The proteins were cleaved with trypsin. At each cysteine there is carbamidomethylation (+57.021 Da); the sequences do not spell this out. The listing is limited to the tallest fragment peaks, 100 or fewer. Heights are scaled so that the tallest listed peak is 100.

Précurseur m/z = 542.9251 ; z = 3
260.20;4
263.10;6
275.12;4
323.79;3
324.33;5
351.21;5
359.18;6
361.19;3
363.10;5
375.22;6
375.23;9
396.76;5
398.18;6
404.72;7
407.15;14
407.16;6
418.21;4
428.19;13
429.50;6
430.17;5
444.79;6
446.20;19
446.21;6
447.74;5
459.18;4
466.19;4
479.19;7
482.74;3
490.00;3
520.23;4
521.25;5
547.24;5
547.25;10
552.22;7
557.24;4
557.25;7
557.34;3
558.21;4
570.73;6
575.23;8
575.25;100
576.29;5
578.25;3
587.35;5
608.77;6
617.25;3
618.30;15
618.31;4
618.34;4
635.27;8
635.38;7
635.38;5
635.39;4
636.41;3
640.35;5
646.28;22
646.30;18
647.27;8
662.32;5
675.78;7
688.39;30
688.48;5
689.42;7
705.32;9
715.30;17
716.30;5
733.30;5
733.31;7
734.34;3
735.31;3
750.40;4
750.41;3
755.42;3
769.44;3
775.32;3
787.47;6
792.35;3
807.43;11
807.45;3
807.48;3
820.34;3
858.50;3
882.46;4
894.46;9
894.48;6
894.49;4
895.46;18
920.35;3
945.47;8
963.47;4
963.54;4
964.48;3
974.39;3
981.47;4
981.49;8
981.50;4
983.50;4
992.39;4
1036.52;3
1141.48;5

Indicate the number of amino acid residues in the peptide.
15 amino acid residues.

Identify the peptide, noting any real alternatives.
RN(deam)SSEASSGDFLDLK
Conf.: high
Close rivals: -

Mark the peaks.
{"260.20": "y2", "375.23": "y3", "418.21": "a4", "428.19": "b4-H2O", "446.20": "b4", "447.74": "y8²⁺", "482.74": "y9-NH3²⁺", "557.24": "b5-H2O", "558.21": "b5-NH3", "575.25": "b5", "618.34": "y5-NH3", "635.38": "y5", "646.28": "b6", "675.78": "b13-NH3²⁺", "705.32": "a7", "715.30": "b7-H2O", "716.30": "b7-NH3", "733.31": "b7", "750.40": "y6", "792.35": "a8", "807.43": "y7", "820.34": "b8", "894.46": "y8", "963.47": "y9-H2O", "974.39": "b10-H2O", "981.49": "y9", "992.39": "b10"}